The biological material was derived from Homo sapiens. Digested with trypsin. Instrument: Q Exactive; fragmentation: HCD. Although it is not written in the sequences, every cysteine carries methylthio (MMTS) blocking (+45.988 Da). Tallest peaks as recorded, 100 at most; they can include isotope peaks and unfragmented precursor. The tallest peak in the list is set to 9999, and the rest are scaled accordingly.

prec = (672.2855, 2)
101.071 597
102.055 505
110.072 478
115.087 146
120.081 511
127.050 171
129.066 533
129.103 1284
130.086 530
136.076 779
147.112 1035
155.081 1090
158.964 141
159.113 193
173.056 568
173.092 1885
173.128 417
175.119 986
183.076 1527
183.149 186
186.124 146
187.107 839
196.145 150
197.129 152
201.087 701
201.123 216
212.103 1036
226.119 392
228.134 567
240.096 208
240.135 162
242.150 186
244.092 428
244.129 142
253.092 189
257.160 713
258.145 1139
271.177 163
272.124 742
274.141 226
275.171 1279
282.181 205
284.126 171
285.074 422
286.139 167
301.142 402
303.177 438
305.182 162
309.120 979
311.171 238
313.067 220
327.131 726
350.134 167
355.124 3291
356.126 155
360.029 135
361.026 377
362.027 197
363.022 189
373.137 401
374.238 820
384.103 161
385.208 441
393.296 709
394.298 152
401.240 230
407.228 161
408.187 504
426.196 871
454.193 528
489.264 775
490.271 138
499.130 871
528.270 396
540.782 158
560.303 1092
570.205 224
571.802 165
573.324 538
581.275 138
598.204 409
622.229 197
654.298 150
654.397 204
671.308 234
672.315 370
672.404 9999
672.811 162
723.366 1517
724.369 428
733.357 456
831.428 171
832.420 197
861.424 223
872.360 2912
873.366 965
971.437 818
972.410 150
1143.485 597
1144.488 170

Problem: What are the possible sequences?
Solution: EAGDVCYADVQK, 0.99

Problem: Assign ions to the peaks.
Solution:
immonium Q	101.071
a1	102.055
int. AG	129.066
y1-H2O	129.103
y1-NH3	130.086
immonium Y	136.076
y1	147.112
int. GD	173.056
a2	173.092
b2-H2O	183.076
b2	201.087
int. VQ	228.134
b3-H2O	240.096
int. AGD	244.092
y2-H2O	257.160
y2-NH3	258.145
int. GDV	272.124
y2	275.171
int. CY-CO	285.074
int. ADV	286.139
int. CY	313.067
int. YAD	350.134
b4-H2O	355.124
b4-H2O M+1	356.126
b4	373.137
y3	374.238
int. CYA	384.103
b5-H2O	454.193
y4	489.264
y4 M+1	490.271
int. CYAD	499.130
y5	560.303
y6	723.366
y6 M+1	724.369
y7	872.360
y7 M+1	873.366
y8	971.437
y10	1143.485
y10 M+1	1144.488

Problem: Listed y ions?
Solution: y1, y2, y3, y4, y5, y6, y7, y8 and y10.